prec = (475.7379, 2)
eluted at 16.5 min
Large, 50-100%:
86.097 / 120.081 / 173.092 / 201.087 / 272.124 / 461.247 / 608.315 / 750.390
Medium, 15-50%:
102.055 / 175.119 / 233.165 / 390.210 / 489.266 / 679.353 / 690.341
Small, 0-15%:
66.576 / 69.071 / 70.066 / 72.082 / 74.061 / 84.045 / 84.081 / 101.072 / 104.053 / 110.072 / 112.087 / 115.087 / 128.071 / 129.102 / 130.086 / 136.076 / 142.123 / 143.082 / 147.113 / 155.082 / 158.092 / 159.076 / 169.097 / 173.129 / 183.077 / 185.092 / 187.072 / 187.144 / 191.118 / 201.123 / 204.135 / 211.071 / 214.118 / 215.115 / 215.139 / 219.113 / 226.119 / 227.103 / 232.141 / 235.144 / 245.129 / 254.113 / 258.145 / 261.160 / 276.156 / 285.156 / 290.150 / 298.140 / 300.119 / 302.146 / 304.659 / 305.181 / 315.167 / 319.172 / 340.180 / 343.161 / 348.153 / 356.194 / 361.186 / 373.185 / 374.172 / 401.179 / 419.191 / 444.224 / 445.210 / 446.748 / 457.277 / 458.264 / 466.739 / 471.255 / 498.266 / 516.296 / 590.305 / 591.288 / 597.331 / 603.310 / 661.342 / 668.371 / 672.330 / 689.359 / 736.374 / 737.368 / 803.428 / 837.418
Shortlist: {"AEAAFAASGR": "very strong"}
Formula: C40H63N13O14
Calculated monoisotopic mass: 949.4617 Da
Mass error: -0.5 ppm
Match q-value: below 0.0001
Protein match: DEAD/DEAH box helicase (MXAN_4864, Q1D2V0)
Order not shown by the fragments: A1-E2
Matched peaks:
| m/z | ion |
|---|---|
| 175.119 | y1 |
| 232.141 | y2 |
| 319.172 | y3 |
| 390.210 | y4 |
| 461.247 | y5 |
| 608.315 | y6 |
| 304.659 | y6 2+ |
| 679.353 | y7 |
| 340.180 | y7 2+ |
| 750.390 | y8 |
| 201.087 | b2 |
| 272.124 | b3 |
| 343.161 | b4 |
| 158.092 | y1-NH3 |
| 215.115 | y2-NH3 |
| 302.146 | y3-NH3 |
| 373.185 | y4-NH3 |
| 444.224 | y5-NH3 |
| 590.305 | y6-H2O |
| 591.288 | y6-NH3 |
| 661.342 | y7-H2O |
| 183.077 | b2-H2O |
| 254.113 | b3-H2O |
| 173.092 | a2 |
| 315.167 | a4 |
| 115.087 | int(AA-CO) |
| 143.082 | int(AA) |
| 159.076 | int(AS) |
| 191.118 | int(AF-CO) |
| 219.113 | int(AF) |
| 290.150 | int(AAF) |
| 361.186 | int(AAFA) |
| 419.191 | int(EAAF) |
| 84.045 | Imm-E-H2O |
| 102.055 | Imm-E |
| 112.087 | Imm-R-NH3 |
| 120.081 | Imm-F |

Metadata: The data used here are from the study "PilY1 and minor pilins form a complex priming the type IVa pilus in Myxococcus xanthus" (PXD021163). Organism: Myxococcus xanthus DK 1622. Protease: trypsin. Measurements were performed with Q Exactive as the instrument.